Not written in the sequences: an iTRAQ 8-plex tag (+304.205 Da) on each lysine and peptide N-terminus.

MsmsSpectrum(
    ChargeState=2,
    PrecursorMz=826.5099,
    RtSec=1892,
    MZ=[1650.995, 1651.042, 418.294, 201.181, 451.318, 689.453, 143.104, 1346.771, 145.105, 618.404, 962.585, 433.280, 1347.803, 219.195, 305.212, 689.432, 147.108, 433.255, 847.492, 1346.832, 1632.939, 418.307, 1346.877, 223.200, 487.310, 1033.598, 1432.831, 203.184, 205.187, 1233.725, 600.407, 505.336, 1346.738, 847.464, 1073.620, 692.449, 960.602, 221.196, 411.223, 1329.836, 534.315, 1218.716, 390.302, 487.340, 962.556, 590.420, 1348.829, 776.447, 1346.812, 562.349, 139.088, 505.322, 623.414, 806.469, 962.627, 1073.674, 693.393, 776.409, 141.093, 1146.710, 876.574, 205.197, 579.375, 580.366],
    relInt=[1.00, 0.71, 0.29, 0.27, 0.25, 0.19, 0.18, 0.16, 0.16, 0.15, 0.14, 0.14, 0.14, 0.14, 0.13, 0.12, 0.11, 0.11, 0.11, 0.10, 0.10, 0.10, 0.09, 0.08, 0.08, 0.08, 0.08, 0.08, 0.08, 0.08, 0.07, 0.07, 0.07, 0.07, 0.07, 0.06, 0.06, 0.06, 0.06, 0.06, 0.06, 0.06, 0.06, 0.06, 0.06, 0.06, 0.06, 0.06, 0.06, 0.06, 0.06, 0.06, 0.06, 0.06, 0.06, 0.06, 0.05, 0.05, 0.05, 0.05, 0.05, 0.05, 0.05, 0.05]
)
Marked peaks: 451.318 = y1 +K | 579.375 = y2 +Q | 692.449 = y3 +I | 876.574 = y5 +AI | 433.280 = b1 +Q | 534.315 = b2 +T | 776.447 = b4 +IE | 847.492 = b5 +A | 960.602 = b6 +I | 1073.674 = b7 +I | 562.349 = y2-NH3 | 305.212 = cleaved tag
Best match: QTIEAIIQK
Match confidence: 0.90
Molecular formula: C60[13C]14H130N18[15N]2O21
Calculated mass: 1651.0130 Da
Mass error: -4.7 ppm
Backbone bonds with an ion: 7 of 8
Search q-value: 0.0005
Source protein: Large ribosomal subunit protein uL10 (rplP0, A0A097QTS8)
Protein positions: 236-244
Species: Thermococcus eurythermalis

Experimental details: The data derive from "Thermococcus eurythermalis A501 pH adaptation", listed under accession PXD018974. This sample is of Thermococcus eurythermalis origin. Conditions of this sample: strain: A501; material: cells; medium: Thermococcales rich medium; time: mid-exponential phase; mixed conditions: pH 4, pH 7 (control), pH 9; genome: CP008887-CP008888. enzyme=trypsin. These spectra were measured on TripleTOF 5600.